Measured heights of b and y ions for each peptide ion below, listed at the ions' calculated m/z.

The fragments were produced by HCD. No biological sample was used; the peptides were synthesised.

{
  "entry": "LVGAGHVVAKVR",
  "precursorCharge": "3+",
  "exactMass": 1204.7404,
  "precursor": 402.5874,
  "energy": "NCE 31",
  "peaks": [[175.119, 160, "y1"], [213.160, 110, "b2"], [270.181, 10, "b3"], [274.187, 40, "y2"], [402.282, 40, "y3"], [404.761, 230, "y7^2"], [433.272, 190, "y8^2"], [468.791, 80, "y9^2"], [473.319, 250, "y4"], [497.301, 999, "y10^2"], [535.299, 10, "b6"], [546.835, 270, "y11^2"], [572.388, 689, "y5"], [671.456, 490, "y6"], [808.515, 30, "y7"], [865.537, 30, "y8"]]
}

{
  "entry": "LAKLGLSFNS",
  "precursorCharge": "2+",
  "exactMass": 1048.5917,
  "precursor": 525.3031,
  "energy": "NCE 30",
  "peaks": [[106.050, 260, "y1"], [185.128, 669, "b2"], [220.093, 899, "y2"], [313.223, 180, "b3"], [367.161, 120, "y3"], [426.307, 290, "b4"], [454.193, 150, "y4"], [472.782, 170, "b9^2"], [483.329, 260, "b5"], [596.413, 609, "b6"], [683.445, 709, "b7"], [737.383, 160, "y7"], [830.513, 719, "b8"], [865.478, 999, "y8"], [936.515, 739, "y9"], [944.556, 180, "b9"]]
}

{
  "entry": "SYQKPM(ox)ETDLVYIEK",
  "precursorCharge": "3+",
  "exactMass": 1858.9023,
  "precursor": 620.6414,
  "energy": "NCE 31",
  "peaks": [[147.113, 333, "y1"], [251.103, 680, "b2"], [276.155, 521, "y2"], [379.161, 101, "b3"], [389.239, 362, "y3"], [507.256, 29, "b4"], [548.734, 58, "b9^2"], [552.303, 739, "y4"], [605.276, 29, "b10^2"], [651.371, 449, "y5"], [654.811, 14, "b11^2"], [677.334, 999, "y11^2"], [741.381, 637, "y12^2"], [751.344, 43, "b6"], [764.455, 319, "y6"], [805.411, 463, "y13^2"], [879.482, 333, "y7"], [886.942, 101, "y14^2"], [980.530, 188, "y8"], [1096.462, 130, "b9"], [1109.573, 116, "y9"], [1209.546, 58, "b10"], [1256.608, 29, "y10"], [1308.614, 29, "b11"], [1353.661, 507, "y11"]]
}

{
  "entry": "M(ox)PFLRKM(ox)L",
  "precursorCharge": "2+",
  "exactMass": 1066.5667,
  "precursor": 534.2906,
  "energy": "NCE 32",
  "peaks": [[132.102, 70, "y1"], [245.095, 290, "b2"], [279.137, 200, "y2"], [392.164, 270, "b3"], [395.226, 110, "b6^2"], [407.232, 150, "y3"], [412.247, 310, "y6^2"], [460.773, 999, "y7^2"], [468.743, 170, "b7^2"], [505.248, 50, "b4"], [563.333, 360, "y4"], [661.349, 50, "b5"], [676.417, 609, "y5"], [789.444, 240, "b6"], [823.486, 849, "y6"], [920.539, 969, "y7"]]
}

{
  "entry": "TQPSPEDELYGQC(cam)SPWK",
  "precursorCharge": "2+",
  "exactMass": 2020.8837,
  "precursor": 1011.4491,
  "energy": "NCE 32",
  "peaks": [[147.113, 70, "y1"], [230.114, 999, "b2"], [327.166, 30, "b3"], [333.192, 80, "y2"], [414.198, 60, "b4"], [430.245, 490, "y3"], [517.277, 190, "y4"], [677.308, 260, "y5"], [804.854, 669, "y13^2"], [805.366, 819, "y6"], [848.370, 70, "y14^2"], [862.388, 899, "y7"], [896.896, 280, "y15^2"], [1025.451, 699, "y8"], [1138.535, 320, "y9"], [1267.578, 220, "y10"], [1382.604, 240, "y11"], [1511.647, 60, "y12"], [1592.653, 30, "b14"], [1608.700, 400, "y13"], [1695.732, 80, "y14"], [1792.785, 260, "y15"]]
}

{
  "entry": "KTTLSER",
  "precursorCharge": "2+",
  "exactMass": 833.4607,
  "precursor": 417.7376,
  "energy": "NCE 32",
  "peaks": [[175.119, 320, "y1"], [230.150, 30, "b2"], [304.162, 30, "y2"], [391.194, 150, "y3"], [504.278, 200, "y4"], [605.325, 789, "y5"], [706.373, 999, "y6"]]
}

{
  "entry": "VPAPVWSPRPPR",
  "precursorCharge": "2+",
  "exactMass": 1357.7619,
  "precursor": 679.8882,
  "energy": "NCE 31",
  "peaks": [[175.119, 130, "y1"], [197.128, 270, "b2"], [268.166, 120, "b3"], [365.218, 80, "b4"], [369.224, 340, "y3"], [448.248, 50, "y7^2"], [464.287, 50, "b5"], [546.309, 869, "y9^2"], [581.828, 260, "y10^2"], [622.378, 120, "y5"], [630.354, 999, "y11^2"], [650.366, 100, "b6"], [709.410, 90, "y6"], [895.490, 110, "y7"], [990.552, 170, "b9"], [994.558, 40, "y8"], [1091.611, 160, "y9"], [1162.648, 130, "y10"], [1259.701, 30, "y11"]]
}

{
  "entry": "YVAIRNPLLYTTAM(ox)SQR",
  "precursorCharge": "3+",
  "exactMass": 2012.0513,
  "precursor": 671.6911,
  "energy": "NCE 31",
  "peaks": [[175.119, 180, "y1"], [263.139, 599, "b2"], [303.178, 50, "y2"], [304.645, 70, "y5^2"], [334.176, 130, "b3"], [355.169, 50, "y6^2"], [359.206, 250, "b6^2"], [390.210, 250, "y3"], [405.692, 60, "y7^2"], [407.732, 270, "b7^2"], [464.274, 140, "b8^2"], [487.224, 60, "y8^2"], [520.816, 80, "b9^2"], [537.245, 390, "y4"], [602.348, 40, "b10^2"], [603.361, 100, "b5"], [608.282, 699, "y5"], [709.330, 899, "y6"], [717.404, 959, "b6"], [783.906, 60, "y13^2"], [810.377, 809, "y7"], [814.457, 80, "b7"], [840.448, 130, "y14^2"], [875.967, 739, "y15^2"], [925.501, 110, "y16^2"], [927.541, 859, "b8"], [973.441, 849, "y8"], [1040.625, 999, "b9"], [1086.525, 380, "y9"], [1203.688, 250, "b10"], [1304.736, 40, "b11"]]
}

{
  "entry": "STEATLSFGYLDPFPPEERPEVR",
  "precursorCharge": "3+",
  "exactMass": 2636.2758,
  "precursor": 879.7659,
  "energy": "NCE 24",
  "peaks": [[175.119, 11, "y1"], [189.087, 99, "b2"], [274.187, 66, "y2"], [318.130, 99, "b3"], [389.167, 99, "b4"], [490.214, 88, "b5"], [506.265, 33, "y8^2"], [554.791, 230, "y9^2"], [603.298, 66, "b6"], [656.384, 11, "y5"], [676.852, 867, "y11^2"], [690.330, 44, "b7"], [734.365, 154, "y12^2"], [785.426, 11, "y6"], [790.907, 165, "y13^2"], [837.399, 22, "b8"], [872.439, 154, "y14^2"], [894.420, 11, "b9"], [900.949, 692, "y15^2"], [974.484, 472, "y16^2"], [1018.000, 999, "y17^2"], [1057.484, 11, "b10"], [1074.542, 406, "y18^2"], [1125.066, 373, "y19^2"], [1160.584, 209, "y20^2"], [1225.105, 132, "y21^2"], [1285.595, 11, "b12"], [1352.696, 33, "y11"]]
}

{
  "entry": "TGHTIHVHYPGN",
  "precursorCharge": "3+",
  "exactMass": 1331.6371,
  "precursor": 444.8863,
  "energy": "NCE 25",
  "peaks": [[133.061, 948, "y1"], [159.076, 76, "b2"], [190.082, 101, "y2"], [287.135, 405, "y3"], [296.135, 76, "b3"], [324.167, 89, "b6^2"], [397.183, 76, "b4"], [442.230, 999, "b8^2"], [510.267, 190, "b5"], [523.762, 923, "b9^2"], [572.288, 101, "b10^2"], [587.791, 114, "y10^2"], [600.799, 974, "b11^2"], [616.302, 63, "y11^2"], [647.326, 152, "b6"], [746.394, 152, "b7"], [883.453, 126, "b8"]]
}

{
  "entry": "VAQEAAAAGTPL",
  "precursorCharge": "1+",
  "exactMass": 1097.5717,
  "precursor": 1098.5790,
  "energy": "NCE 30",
  "peaks": [[171.113, 60, "b2"], [229.155, 509, "y2"], [299.171, 200, "b3"], [428.214, 210, "b4"], [499.251, 430, "b5"], [570.288, 789, "b6"], [641.325, 999, "b7"], [712.362, 699, "b8"], [769.384, 340, "b9"], [870.432, 250, "b10"]]
}

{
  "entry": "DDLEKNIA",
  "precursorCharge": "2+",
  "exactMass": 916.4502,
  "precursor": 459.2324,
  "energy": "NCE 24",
  "peaks": [[203.139, 100, "y2"], [231.061, 490, "b2"], [317.182, 20, "y3"], [344.145, 160, "b3"], [344.205, 260, "y6^2"], [358.167, 70, "b6^2"], [401.719, 20, "y7^2"], [414.709, 60, "b7^2"], [445.277, 260, "y4"], [473.188, 140, "b4"], [574.320, 559, "y5"], [601.283, 240, "b5"], [687.404, 440, "y6"], [715.326, 999, "b6"], [802.430, 20, "y7"], [828.410, 420, "b7"]]
}